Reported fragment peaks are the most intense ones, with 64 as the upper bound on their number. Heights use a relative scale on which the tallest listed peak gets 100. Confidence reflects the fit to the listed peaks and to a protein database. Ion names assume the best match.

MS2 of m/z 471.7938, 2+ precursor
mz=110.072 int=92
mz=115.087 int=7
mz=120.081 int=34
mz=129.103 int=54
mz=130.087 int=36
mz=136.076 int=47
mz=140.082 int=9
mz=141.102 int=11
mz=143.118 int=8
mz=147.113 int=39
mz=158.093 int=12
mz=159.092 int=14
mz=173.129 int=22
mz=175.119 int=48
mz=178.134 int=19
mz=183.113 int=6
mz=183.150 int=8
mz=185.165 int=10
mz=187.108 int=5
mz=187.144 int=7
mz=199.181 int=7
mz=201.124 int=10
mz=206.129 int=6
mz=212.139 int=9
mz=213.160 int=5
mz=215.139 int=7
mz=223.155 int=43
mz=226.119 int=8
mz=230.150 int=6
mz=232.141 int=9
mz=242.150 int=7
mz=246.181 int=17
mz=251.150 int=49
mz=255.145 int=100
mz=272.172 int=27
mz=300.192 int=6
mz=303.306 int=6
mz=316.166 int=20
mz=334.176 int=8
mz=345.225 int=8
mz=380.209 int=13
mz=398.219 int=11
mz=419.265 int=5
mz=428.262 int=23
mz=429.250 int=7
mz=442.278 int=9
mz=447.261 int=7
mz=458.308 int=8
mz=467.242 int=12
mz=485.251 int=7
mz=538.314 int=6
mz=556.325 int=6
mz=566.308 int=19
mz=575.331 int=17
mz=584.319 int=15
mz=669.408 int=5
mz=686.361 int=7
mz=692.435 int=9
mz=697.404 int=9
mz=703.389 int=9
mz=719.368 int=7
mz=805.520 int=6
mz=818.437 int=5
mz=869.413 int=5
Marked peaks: 147.113 y1, 246.181 y2, 692.435 y6, 805.520 y7, 251.150 b2, 398.219 b3, 485.251 b4, 584.319 b5, 697.404 b6, 129.103 y1-H2O, 130.087 y1-NH3, 380.209 b3-H2O, 467.242 b4-H2O, 566.308 b5-H2O, 223.155 a2, 556.325 a5, 669.408 a6, 300.192 internal SVL, 316.166 internal FSV-H2O, 334.176 internal FSV, 447.261 internal LFSV, 110.072 Imm-H, 120.081 Imm-F
Candidates, best first:
#1 HLFSVLVK (0.99)
Mass error: +3.4 ppm | Intensity explained: 48% | Bonds covered: 7 of 7 | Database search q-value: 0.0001 | Order not shown by the fragments: none

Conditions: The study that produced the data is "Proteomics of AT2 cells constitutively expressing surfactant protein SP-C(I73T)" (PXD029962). The biological source of the sample is Mus musculus. The peptides result from digestion with trypsin. Measured on Q Exactive HF (HCD).